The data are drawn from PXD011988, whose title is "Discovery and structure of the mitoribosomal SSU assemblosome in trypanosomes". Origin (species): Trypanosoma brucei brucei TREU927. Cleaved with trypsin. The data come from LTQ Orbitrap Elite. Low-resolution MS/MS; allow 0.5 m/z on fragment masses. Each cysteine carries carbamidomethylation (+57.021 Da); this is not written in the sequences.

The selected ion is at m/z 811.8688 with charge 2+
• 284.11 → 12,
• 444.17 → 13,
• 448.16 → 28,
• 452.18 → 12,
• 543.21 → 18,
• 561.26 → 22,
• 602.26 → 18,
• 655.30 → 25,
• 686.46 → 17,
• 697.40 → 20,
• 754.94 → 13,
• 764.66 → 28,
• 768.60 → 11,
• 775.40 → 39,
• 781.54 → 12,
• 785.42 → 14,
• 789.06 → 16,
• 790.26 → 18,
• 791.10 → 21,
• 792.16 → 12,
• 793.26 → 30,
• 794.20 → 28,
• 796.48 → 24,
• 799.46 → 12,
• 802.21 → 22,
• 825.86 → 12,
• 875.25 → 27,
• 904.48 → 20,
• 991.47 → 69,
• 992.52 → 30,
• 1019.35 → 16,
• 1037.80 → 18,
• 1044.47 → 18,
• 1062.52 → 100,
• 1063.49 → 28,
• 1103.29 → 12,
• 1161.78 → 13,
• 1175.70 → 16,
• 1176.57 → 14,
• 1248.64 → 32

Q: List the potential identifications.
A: DCVSVASEDVIDASR
Reliability: near certain, 99%
Other candidates: -

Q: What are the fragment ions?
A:
| m/z | ion |
|---|---|
| 444.17 | b4-18 |
| 448.16 | y4 |
| 543.21 | b5-18 |
| 561.26 | b5 or y5 |
| 775.40 | y7 |
| 904.48 | y8 |
| 991.47 | y9 |
| 992.52 | y9 isotope |
| 1044.47 | b10-18 or y10-18 |
| 1062.52 | y10 |
| 1063.49 | y10 isotope |
| 1248.64 | y12 |

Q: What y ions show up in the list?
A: y4, y7, y8, y9, y10 and y12.

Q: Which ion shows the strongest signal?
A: Peak m/z 1062.52 -> y10: the last 10 residues (ASEDVIDASR), charge 1+.